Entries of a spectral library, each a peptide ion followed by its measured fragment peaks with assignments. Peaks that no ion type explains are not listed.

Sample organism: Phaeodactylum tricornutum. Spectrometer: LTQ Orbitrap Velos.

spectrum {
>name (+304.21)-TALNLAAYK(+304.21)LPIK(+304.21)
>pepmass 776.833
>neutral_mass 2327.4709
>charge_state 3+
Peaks
136.08; 11.5 (imm(Y))
305.21; 13.0 (whole tag)
406.26; 11.8 (b1)
451.32; 41.4 (y1)
477.29; 12.1 (b2)
590.38; 16.9 (b3)
603.93; 5.4 (y5++)
661.45; 100.0 (y3)
685.45; 8.3 (y6++)
704.42; 24.6 (b4)
720.97; 10.6 (y7++)
738.45; 4.7 (int. AAYK(+304.21))
756.50; 5.5 (y8++)
770.82; 10.8 (precursor-H2O+++)
774.54; 28.8 (y4)
817.51; 11.9 (b5)
834.52; 38.3 (b10++)
888.55; 10.0 (b6)
939.59; 6.6 (b12++)
959.58; 19.3 (b7)
1122.64; 16.6 (b8)
}
Match probability: 99%

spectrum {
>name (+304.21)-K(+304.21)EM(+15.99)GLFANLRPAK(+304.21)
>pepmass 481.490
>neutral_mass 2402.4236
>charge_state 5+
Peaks
102.05; 1.7 (imm(E))
177.07; 1.6 (int. M(+15.99)G-CO)
186.09; 1.5 (int. AN)
191.12; 3.2 (int. FA-CO)
205.06; 1.7 (int. M(+15.99)G)
219.11; 1.4 (int. FA)
259.07; 2.6 (int. EM(+15.99)-H2O)
277.08; 4.2 (int. EM(+15.99))
316.10; 2.2 (int. EM(+15.99)G-H2O)
333.16; 2.0 (int. FAN)
334.11; 1.6 (int. EM(+15.99)G)
369.25; 24.2 (b1++)
388.26; 1.9 (y4++)
433.78; 26.8 (b2++)
444.80; 7.1 (y5++)
451.32; 3.6 (y1)
501.82; 26.1 (y6++)
507.30; 12.8 (b3++)
526.80; 1.7 (b4-H2O++)
535.81; 68.7 (b4++)
537.34; 53.2 (y7++)
592.35; 15.4 (b5++)
610.87; 100.0 (y8++)
619.40; 7.1 (y3)
665.88; 3.2 (b6++)
667.41; 5.0 (y9++)
695.93; 9.5 (y10++)
}
Match probability: 99%

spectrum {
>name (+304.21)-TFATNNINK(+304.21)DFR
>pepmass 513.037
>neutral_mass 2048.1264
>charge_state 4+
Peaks
175.12; 34.2 (y1)
305.21; 14.7 (whole tag)
322.19; 100.0 (y2)
406.26; 31.6 (b1)
437.21; 12.6 (y3)
492.28; 45.2 (y5++)
525.33; 11.7 (a2)
535.32; 17.9 (b2-H2O)
548.82; 17.1 (y6++)
553.33; 44.5 (b2)
605.84; 30.4 (y7++)
624.36; 21.9 (b3)
654.35; 9.3 (y8-NH3++)
662.38; 10.5 (int. NK(+304.21)D)
662.87; 22.2 (y8++)
663.36; 11.2 (y8++ isotope)
704.88; 14.1 (y9-NH3++)
707.40; 8.0 (b4-H2O)
713.39; 20.5 (y9++)
740.40; 8.0 (y10-NH3++)
748.91; 16.6 (y10++)
}
Match probability: 99%

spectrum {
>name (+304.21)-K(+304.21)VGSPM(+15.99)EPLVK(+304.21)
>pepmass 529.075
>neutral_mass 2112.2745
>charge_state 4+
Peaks
102.05; 7.9 (imm(E))
129.10; 3.0 (int. VG-CO)
157.10; 7.0 (int. VG)
183.15; 25.4 (int. PL-CO)
211.14; 10.0 (int. PL)
245.10; 7.1 (int. PM(+15.99))
275.70; 4.8 (y2++)
277.08; 5.7 (int. M(+15.99)E)
369.26; 15.7 (b1++)
374.14; 16.8 (int. PM(+15.99)E)
380.76; 17.9 (y4++)
418.79; 23.0 (b2++)
447.30; 11.4 (b3++)
451.32; 72.5 (y1)
481.81; 25.5 (b4-H2O++)
490.82; 56.4 (b4++)
539.35; 2.7 (b5++)
550.38; 63.7 (y2)
612.86; 36.0 (b6++)
663.47; 13.6 (y3)
677.38; 100.0 (b7++)
725.91; 9.3 (b8++)
737.51; 4.0 (b1)
760.52; 21.3 (y4)
782.45; 10.6 (b9++)
836.59; 3.2 (b2)
962.62; 2.5 (b4-H2O)
}
Match probability: 95%

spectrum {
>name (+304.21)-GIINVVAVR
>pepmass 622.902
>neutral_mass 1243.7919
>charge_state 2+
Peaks
158.09; 13.3 (y1-NH3)
175.12; 100.0 (y1)
257.16; 15.6 (y2-NH3)
313.19; 6.7 (int. NVV)
328.20; 18.9 (y3-NH3)
345.23; 12.8 (y3)
362.23; 42.3 (b1)
384.22; 6.6 (int. NVVA)
444.30; 10.4 (y4)
447.32; 23.5 (a2)
475.31; 49.8 (b2)
543.36; 12.2 (y5)
588.40; 18.7 (b3)
613.90; 14.2 (precursor-H2O++)
657.40; 43.4 (y6)
702.44; 42.7 (b4)
770.49; 76.8 (y7)
773.51; 8.9 (a5)
801.51; 55.0 (b5)
883.57; 45.1 (y8)
900.58; 36.4 (b6)
971.62; 38.2 (b7)
1070.67; 9.8 (b8)
}
Match probability: 99%